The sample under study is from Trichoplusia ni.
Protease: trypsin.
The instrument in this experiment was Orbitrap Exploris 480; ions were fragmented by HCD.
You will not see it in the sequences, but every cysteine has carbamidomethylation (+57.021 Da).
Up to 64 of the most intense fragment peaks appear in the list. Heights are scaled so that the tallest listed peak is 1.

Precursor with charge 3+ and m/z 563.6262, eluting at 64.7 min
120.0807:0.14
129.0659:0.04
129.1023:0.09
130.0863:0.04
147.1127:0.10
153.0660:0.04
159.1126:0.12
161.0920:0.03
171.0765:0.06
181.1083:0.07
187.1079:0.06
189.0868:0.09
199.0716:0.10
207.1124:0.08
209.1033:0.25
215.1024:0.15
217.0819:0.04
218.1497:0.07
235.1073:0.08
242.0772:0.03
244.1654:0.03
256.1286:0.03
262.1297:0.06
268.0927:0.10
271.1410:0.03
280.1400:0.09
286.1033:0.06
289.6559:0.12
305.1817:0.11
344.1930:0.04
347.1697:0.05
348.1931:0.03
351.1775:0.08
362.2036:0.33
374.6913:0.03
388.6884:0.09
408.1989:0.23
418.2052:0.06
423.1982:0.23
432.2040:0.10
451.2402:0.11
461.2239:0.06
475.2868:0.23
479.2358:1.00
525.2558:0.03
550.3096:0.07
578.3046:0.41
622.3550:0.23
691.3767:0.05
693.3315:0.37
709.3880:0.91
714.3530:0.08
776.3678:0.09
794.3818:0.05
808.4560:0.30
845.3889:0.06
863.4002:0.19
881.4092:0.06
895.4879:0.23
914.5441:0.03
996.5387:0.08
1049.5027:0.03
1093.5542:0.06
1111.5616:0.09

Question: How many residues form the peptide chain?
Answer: 18 residues in total.

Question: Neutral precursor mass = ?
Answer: Evaluating 3 × (m/z − 1.00728) gives 1687.857 Da.

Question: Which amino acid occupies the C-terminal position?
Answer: Lysine, symbol K.

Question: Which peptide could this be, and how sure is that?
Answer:
- HAAAGAVDTSVSFLGSAK | very strong, 99%

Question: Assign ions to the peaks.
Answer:
120.0807 F immonium
129.0659 int AG
129.1023 y1-H2O
130.0863 y1-NH3
147.1127 y1
159.1126 int SV-CO
161.0920 int TS-CO
171.0765 int TS-H2O
181.1083 a2
187.1079 int SV
189.0868 int TS
199.0716 int DT-H2O
207.1124 int SF-CO
209.1033 b2
215.1024 int VD
217.0819 int DT
218.1497 y2
235.1073 int SF
262.1297 b3-H2O
271.1410 int AAAG
280.1400 b3
289.6559 b7++
305.1817 y3
344.1930 y4-H2O
347.1697 b8++
348.1931 int SFL
351.1775 b4
362.2036 y4
388.6884 b9-H2O++
408.1989 b5
432.2040 b10-H2O++
451.2402 a6
461.2239 b6-H2O
475.2868 y5
479.2358 b6
525.2558 b12-H2O++
550.3096 a7
578.3046 b7
622.3550 y6
691.3767 y7-H2O
693.3315 b8
709.3880 y7
776.3678 b9-H2O
794.3818 b9
808.4560 y8
863.4002 b10-H2O
881.4092 b10
895.4879 y9
996.5387 y10
1049.5027 b12-H2O
1093.5542 y11-H2O
1111.5616 y11

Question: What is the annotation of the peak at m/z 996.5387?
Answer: At m/z 996.5387 the ion is y10, which denotes the last 10 residues (TSVSFLGSAK), charge 1+.

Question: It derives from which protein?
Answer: Perilipin-4-like isoform X1 (LOC113502218, A0A7E5WFK9), residues 884 to 901.